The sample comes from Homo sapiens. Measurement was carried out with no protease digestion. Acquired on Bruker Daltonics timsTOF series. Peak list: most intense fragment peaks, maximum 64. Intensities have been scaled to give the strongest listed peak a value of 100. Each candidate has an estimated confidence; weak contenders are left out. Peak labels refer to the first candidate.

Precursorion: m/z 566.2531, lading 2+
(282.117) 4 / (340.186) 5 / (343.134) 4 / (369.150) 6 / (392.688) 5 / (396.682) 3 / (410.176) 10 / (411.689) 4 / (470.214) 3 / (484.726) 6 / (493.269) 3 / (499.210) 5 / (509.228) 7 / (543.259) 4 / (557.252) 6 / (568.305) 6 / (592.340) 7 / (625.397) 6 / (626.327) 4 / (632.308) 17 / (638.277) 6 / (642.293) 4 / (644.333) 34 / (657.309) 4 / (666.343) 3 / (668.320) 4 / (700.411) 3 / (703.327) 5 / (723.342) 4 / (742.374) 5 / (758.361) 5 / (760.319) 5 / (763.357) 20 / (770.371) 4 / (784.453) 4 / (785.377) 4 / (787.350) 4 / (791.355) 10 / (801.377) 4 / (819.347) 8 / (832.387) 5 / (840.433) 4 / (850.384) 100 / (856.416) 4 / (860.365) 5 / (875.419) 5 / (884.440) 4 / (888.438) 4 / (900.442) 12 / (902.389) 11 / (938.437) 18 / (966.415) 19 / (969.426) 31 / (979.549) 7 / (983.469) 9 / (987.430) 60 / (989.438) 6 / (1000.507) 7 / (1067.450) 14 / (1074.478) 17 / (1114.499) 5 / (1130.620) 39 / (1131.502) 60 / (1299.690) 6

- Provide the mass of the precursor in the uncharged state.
  The calculation (m/z − 1.00728) × 2 returns 1130.492 Da.

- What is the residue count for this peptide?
  9 residues long.

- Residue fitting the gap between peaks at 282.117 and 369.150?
  Gap of 87.033 observed, consistent with residue mass 87.032 for serine (S).

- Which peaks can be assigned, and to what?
  632.308 = y4, 763.357 = y5 +M, 850.384 = y6 +S, 987.430 = y7 +H, 1074.478 = y8 +S, 282.117 = b3 +GSH, 369.150 = b4 +S, 819.347 = b7 +MRY, 410.176 = b7^2, 966.415 = b8 +F, 832.387 = y6-18, 969.426 = y7-18, 638.277 = b6-18, 791.355 = a7, 557.252 = precursor-18^2, 1131.502 = precursor

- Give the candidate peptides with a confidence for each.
  GSHSMRYFF (confidence 0.99)